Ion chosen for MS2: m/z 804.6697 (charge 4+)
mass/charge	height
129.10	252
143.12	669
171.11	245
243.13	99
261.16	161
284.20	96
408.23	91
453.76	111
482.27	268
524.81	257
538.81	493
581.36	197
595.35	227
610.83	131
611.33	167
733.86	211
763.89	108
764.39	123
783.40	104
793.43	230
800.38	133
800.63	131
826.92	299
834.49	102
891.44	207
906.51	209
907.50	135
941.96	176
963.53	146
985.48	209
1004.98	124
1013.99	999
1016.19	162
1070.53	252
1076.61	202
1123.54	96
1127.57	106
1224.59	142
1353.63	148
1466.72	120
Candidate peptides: {"GILEKHGVELLGSTESVIETSEDRDLFNK": 0.99}
Calculated mass: 3214.6358 Da; Error: +4.3 ppm; Matched intensity: 74%; Cleavages seen: 17 of 28; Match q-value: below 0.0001; Taxon: Methanococcus maripaludis; Precursor neutral mass: 3214.650 Da; Residues the ladder does not order: G1-I2, E4-V8, S21-L26, N28-K29
Assigned peaks:
y18(2+)	1013.99
a2	143.12
b10(2+)	538.81
y14(2+)	826.92
b9(2+)	482.27
y1-H2O	129.10
y19(2+)	1070.53
b2	171.11
b11(2+)	595.35
y12(2+)	733.86
y17(2+)	985.48
y15(2+)	891.44
b10	1076.61
y16(2+)	941.96
y2	261.16
y11	1353.63
b9	963.53
y10	1224.59
y18-H2O(2+)	1004.98
y12	1466.72
y13(2+)	783.40
b8	834.49
internal-LE	243.13
y9	1123.54
b3	284.20
y3	408.23

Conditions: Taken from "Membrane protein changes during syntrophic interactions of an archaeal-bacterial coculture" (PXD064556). The study's record names Nitratidesulfovibrio vulgaris str. Hildenborough and Methanococcus maripaludis S2. Sample conditions: treatment: monoculture; material: whole cells; medium: CCMA medium, anaerobic, 37 °C; time: stationary phase. Proteolysis was carried out with trypsin. Instrument: Orbitrap Exploris 480, HCD.